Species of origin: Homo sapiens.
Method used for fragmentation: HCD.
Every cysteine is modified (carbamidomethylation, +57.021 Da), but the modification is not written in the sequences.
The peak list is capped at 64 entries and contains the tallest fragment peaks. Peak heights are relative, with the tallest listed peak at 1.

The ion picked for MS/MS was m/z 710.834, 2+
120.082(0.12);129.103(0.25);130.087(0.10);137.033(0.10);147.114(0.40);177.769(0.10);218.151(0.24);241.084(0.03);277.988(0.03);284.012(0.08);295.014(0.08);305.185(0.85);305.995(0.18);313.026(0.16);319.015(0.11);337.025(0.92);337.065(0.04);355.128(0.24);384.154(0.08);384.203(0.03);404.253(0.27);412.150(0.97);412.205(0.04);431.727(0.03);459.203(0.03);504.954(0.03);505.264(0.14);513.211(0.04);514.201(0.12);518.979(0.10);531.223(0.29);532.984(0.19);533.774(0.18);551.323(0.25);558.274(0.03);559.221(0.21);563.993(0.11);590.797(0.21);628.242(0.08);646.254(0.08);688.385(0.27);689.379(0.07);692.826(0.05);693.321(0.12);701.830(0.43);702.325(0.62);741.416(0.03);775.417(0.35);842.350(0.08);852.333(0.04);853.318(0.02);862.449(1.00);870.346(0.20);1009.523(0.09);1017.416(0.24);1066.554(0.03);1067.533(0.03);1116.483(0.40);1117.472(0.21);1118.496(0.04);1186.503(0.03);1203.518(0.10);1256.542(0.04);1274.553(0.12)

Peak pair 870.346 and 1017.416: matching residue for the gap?
The observed gap, 147.070, agrees with the residue mass of phenylalanine (F), 147.068.

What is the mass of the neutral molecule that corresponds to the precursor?
It comes to 1419.653 Da, via (m/z − 1.00728) × 2.

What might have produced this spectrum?
[Gln->pyro-Glu]-QENGFSSHFVSAK
Reliability: 0.99

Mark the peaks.
147.114 [y1], 218.151 [y2], 305.185 [y3], 404.253 [y4], 551.323 [y5], 688.385 [y6], 775.417 [y7], 862.449 [y8], 431.727 [y8²⁺], 1009.523 [y9], 505.264 [y9²⁺], 533.774 [y10²⁺], 590.797 [y11²⁺], 241.084 [b2], 355.128 [b3], 412.150 [b4], 559.221 [b5], 646.254 [b6], 870.346 [b8], 1017.416 [b9], 1116.483 [b10], 1203.518 [b11], 1274.553 [b12], 129.103 [y1-H2O], 130.087 [y1-NH3], 628.242 [b6-H2O], 852.333 [b8-H2O], 853.318 [b8-NH3], 1256.542 [b12-H2O], 384.154 [a4], 531.223 [a5], 842.350 [a8], 701.830 [precursor-H2O²⁺], 702.325 [precursor-NH3²⁺], 459.203 [int(FSSH)], 120.082 [F immonium]

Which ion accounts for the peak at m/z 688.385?
It is y6 at m/z 688.385: the last 6 residues (HFVSAK), charge 1+.

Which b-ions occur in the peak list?
b2, b3, b4, b5, b6, b8, b9, b10, b11 and b12.

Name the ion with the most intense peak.
The ion at m/z 862.449 is y8, corresponding to the last 8 residues (SSHFVSAK), charge 1+.